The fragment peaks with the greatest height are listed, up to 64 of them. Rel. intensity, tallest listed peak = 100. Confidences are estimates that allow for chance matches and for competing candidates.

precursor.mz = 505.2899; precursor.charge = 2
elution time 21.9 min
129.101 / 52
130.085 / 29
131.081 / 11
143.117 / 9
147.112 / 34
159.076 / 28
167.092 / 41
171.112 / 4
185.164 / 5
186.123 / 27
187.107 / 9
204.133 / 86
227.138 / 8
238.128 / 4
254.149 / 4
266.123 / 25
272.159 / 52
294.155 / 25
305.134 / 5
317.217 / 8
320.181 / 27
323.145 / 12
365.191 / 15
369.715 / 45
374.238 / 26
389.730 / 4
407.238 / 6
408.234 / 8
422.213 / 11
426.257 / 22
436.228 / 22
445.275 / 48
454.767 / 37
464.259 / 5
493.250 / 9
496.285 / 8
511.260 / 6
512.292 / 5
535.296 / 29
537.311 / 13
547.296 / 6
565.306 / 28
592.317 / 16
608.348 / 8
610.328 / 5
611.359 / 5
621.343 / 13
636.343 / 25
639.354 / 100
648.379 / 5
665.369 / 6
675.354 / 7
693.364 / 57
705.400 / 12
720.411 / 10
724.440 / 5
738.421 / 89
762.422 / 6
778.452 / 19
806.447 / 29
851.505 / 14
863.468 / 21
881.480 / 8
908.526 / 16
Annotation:
ion	m/z
y1 +K	147.112
y2 +G	204.133
y3 +I	317.217
y4 +G	374.238
y5 +A	445.275
y6 +H[Carbamidomethyl]	639.354
y6++	320.181
y7 +V	738.421
y7++	369.715
y8 +I	851.505
y8++	426.257
y9 +G	908.526
y9++	454.767
b2 +TG	159.076
b3 +I	272.159
b5 +VH[Carbamidomethyl]	565.306
b6 +A	636.343
b7 +G	693.364
b8 +I	806.447
b9 +G	863.468
y1-H2O	129.101
y1-NH3	130.085
y2-H2O	186.123
y2-NH3	187.107
b3-H2O	254.149
b5-H2O	547.296
b7-H2O	675.354
a2	131.081
a5	537.311
a6	608.348
a7	665.369
a8	778.452
prec-H2O++	496.285
int. GI-CO	143.117
int. GI	171.112
int. H[Carbamidomethyl]A-CO	238.128
int. H[Carbamidomethyl]A	266.123
int. VH[Carbamidomethyl]	294.155
int. H[Carbamidomethyl]AG	323.145
int. VH[Carbamidomethyl]A	365.191
int. IVH[Carbamidomethyl]	407.238
int. VH[Carbamidomethyl]AG	422.213
int. H[Carbamidomethyl]AGI	436.228
int. GIVH[Carbamidomethyl]	464.259
Best candidate: TGIVH[Carbamidomethyl]AGIGK [highly likely]
Formula: C44H76N14O13
Monoisotopic mass: 1008.5716 Da
Share of listed intensity explained: 85%
Bonds covered: 9 of 9
Species: Flavobacterium johnsoniae
Neutral mass: 1008.565 Da
Stretches of unproven order: none

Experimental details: Species of origin: Flavobacterium johnsoniae UW101. The peptides come from proteins digested with trypsin. Measurements were performed with Orbitrap Fusion Lumos as the instrument.